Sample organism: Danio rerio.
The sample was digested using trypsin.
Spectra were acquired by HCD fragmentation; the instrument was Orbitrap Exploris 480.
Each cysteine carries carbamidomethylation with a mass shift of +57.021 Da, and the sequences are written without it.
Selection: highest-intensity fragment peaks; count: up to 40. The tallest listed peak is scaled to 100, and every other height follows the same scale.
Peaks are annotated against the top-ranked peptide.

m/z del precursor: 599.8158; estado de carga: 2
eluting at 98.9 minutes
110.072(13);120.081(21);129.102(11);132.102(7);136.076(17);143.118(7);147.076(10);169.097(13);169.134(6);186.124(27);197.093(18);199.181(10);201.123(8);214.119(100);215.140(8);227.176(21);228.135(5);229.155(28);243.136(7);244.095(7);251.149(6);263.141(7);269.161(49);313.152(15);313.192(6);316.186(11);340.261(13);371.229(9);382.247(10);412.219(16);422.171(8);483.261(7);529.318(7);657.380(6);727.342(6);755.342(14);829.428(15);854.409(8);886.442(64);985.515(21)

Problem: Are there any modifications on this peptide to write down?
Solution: Modifications to report: none.

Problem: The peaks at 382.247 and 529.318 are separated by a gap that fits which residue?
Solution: The gap is 147.071, which matches phenylalanine (F), residue mass 147.068.

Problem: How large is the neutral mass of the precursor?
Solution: Subtract 1.00728 from the m/z and multiply the result by 2: 1197.617 Da.

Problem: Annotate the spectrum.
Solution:
132.102 → y1+ +L
269.161 → y2+ +H
382.247 → y3+ +I
529.318 → y4+ +F
657.380 → y5+ +Q
829.428 → y7+ +GD
886.442 → y8+ +G
985.515 → y9+ +V
214.119 → b2+ +VN
313.192 → b3+ +V
251.149 → y2-H2O+
197.093 → b2-NH3+
186.124 → a2+
244.095 → int(DQ)
110.072 → imm(H)
120.081 → imm(F)

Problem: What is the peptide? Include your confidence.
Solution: VNVGGDQFIHL
Match probability: 0.99
Close rivals: none found

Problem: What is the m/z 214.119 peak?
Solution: The ion at m/z 214.119 is b2+, corresponding to the first 2 residues (VN), charge 1+.

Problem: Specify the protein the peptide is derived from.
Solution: Cystatin-B (cst14b.1, A0A2R8QDV2), residues 60 to 70.

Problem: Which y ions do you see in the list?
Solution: y1, y2, y3, y4, y5, y7, y8 and y9.

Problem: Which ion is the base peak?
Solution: m/z 214.119: b2+, the first 2 residues (VN), charge 1+.